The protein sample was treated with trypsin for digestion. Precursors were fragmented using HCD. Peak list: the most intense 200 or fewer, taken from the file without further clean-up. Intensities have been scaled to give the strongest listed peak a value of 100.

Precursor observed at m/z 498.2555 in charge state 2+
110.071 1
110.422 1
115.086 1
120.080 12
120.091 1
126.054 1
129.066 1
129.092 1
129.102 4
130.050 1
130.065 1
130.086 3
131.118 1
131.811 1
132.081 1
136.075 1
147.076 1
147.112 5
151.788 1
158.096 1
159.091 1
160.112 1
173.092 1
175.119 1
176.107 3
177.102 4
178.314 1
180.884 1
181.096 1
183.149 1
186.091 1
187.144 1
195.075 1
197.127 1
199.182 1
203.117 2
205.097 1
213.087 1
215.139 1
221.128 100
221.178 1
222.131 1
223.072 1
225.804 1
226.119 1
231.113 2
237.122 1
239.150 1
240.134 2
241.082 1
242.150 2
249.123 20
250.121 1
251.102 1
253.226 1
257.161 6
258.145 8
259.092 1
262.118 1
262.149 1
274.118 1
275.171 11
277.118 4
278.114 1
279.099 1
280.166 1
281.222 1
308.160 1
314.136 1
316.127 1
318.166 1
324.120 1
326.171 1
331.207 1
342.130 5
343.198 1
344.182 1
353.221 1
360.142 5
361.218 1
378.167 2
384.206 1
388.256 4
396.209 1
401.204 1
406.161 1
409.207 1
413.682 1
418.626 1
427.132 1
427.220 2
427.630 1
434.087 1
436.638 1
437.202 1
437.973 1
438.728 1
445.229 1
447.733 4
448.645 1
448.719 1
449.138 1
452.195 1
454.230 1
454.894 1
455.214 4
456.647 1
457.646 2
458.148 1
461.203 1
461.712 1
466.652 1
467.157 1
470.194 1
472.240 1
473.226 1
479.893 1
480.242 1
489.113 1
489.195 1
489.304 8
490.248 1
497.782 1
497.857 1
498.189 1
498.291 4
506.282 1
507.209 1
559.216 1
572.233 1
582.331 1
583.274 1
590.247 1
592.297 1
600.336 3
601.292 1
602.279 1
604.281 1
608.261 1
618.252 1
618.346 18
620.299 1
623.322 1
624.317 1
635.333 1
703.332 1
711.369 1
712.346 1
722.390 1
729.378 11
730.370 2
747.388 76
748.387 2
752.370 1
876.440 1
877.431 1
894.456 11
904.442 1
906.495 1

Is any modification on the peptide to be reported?
The answer is no.

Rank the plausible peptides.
{"TFEETIQK": "very high"}

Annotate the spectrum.
221.128 -> a2, 747.388 -> y6, 249.123 -> b2, 618.346 -> y5, 120.080 -> immonium F, 275.171 -> y2, 729.378 -> y6-H2O, 894.456 -> y7, 258.145 -> y2-NH3, 489.304 -> y4, 257.161 -> y2-H2O, 147.112 -> y1, 360.142 -> internal EET, 342.130 -> internal EET-H2O, 447.733 -> y7(2+), 388.256 -> y3, 129.102 -> y1-H2O, 277.118 -> internal FE, 600.336 -> y5-H2O, 130.086 -> y1-NH3, 378.167 -> b3, 748.387 -> y6 iso1, 242.150 -> internal IQ, 231.113 -> b2-H2O, 259.092 -> internal EE, 438.728 -> y7-H2O(2+), 215.139 -> internal TI, 507.209 -> b4, 473.226 -> internal EETI, 343.198 -> internal TIQ, 590.247 -> b5-H2O, 241.082 -> internal EE-H2O, 187.144 -> internal TI-CO, 326.171 -> internal ETI-H2O, 489.195 -> b4-H2O, 703.332 -> b6-H2O, 406.161 -> internal FEE, 222.131 -> a2 iso1, 608.261 -> b5, 472.240 -> internal ETIQ, 197.127 -> internal TI-H2O, 876.440 -> y7-H2O, 344.182 -> internal ETI, 877.431 -> y7-NH3

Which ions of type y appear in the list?
y1, y2, y3, y4, y5, y6 and y7.

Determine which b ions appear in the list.
b2, b3, b4 and b5.

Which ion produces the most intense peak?
The peak at m/z 221.128 is a2: the first 2 residues (TF), charge 1+, minus CO.

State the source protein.
Pyrimidine-specific carbamoyl phosphate synthase-aspartate carbamoyl transferase (Rt10032_c01g0469, A0A511K7X6, Rhodotorula toruloides), residues 871 to 878; it is shared, with other genes numbering 3.